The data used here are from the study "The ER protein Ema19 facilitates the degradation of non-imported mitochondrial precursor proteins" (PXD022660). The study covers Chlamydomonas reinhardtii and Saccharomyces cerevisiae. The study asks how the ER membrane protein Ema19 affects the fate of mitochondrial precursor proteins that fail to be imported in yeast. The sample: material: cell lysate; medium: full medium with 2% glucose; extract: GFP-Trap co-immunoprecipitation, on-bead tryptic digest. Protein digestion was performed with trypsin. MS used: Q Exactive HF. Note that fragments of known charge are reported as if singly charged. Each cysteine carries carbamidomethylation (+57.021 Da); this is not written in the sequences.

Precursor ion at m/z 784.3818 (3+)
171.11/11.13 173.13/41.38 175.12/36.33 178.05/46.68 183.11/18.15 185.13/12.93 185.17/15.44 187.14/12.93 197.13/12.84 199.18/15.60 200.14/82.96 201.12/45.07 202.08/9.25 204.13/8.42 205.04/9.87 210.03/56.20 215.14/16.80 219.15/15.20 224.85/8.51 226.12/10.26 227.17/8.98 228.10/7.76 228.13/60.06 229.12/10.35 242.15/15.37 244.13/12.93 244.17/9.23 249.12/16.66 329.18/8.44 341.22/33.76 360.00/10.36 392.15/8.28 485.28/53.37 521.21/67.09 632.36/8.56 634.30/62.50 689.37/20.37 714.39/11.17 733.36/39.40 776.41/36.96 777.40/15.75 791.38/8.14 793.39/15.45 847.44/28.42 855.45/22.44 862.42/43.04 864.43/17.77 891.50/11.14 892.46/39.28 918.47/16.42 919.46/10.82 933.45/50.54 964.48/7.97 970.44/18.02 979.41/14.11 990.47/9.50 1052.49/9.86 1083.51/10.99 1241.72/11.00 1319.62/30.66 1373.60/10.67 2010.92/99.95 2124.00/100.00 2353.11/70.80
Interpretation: NLIAYNRTDEEVAEVIGCER
Confidence in the match: 0.99
Mods: only the fixed ones
Mass error: +0.5 ppm
Share of listed intensity explained: 51%
Taxon: Saccharomyces cerevisiae
Precursor neutral mass: 2350.124 Da
Peak annotations:
171.11,VA internal
175.12,y1
185.13,IA internal
199.18,LI-CO internal
200.14,a2
201.12,EV-CO internal
227.17,LI internal
228.13,b2
229.12,EV internal
341.22,b3
521.21,y4
634.30,y5
689.37,b6
733.36,y6
862.42,y7
933.45,y8
970.44,y16^2+
1319.62,b11
2010.92,y17
2124.00,y18